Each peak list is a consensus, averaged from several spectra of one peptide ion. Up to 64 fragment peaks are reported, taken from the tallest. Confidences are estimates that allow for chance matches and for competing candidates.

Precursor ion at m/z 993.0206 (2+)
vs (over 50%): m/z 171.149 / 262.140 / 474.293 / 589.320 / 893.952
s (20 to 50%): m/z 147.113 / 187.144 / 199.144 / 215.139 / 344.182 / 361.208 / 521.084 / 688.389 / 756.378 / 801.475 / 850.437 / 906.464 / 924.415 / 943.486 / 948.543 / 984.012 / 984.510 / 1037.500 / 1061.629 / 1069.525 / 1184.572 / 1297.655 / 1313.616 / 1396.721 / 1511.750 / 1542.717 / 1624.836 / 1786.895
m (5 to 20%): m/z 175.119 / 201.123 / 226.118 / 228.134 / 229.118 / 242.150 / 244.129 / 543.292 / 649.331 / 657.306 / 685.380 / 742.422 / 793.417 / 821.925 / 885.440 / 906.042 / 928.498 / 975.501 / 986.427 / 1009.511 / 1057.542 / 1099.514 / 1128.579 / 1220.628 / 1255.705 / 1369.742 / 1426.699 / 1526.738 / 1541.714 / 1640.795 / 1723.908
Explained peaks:
147.11: y(1)
171.15: a(2)
199.14: b(2)
201.12: int(DL-CO)
229.12: int(DL)
244.13: y(2)-H2O
262.14: y(2)
344.18: y(3)-NH3
361.21: y(3)
474.29: y(4)
589.32: y(5)
649.33: b(12)^2
685.38: y(11)^2
688.39: y(6)
756.38: b(14)^2
793.42: y(13)^2
801.48: y(7)
821.93: y(14)^2
850.44: y(15)^2
885.44: y(16)-NH3^2
893.95: y(16)^2
924.42: b(9)
943.49: y(17)^2
948.54: y(8)
984.01: p-H2O^2
984.51: p-NH3^2
1009.51: a(10)
1037.50: b(10)
1061.63: y(9)
1184.57: b(11)
1255.71: y(10)
1297.66: b(12)
1369.74: y(11)
1396.72: b(13)
1511.75: b(14)
1624.84: b(15)
1723.91: b(16)
1786.90: y(16)
Assignment: VVSGGTDNH(cam)LFLVDLVDK
How sure: 99%
Molecular formula: C88H141N23O29; Explained intensity: 71%; Backbone bonds with an ion: 16 of 17; Protein match: Serine hydroxymethyltransferase (glyA, P0A825); Position in protein: 309-326; Stretches of unproven order: T6-D7

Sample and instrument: Taxon: Escherichia coli. The spectra were recorded with HCD fragmentation.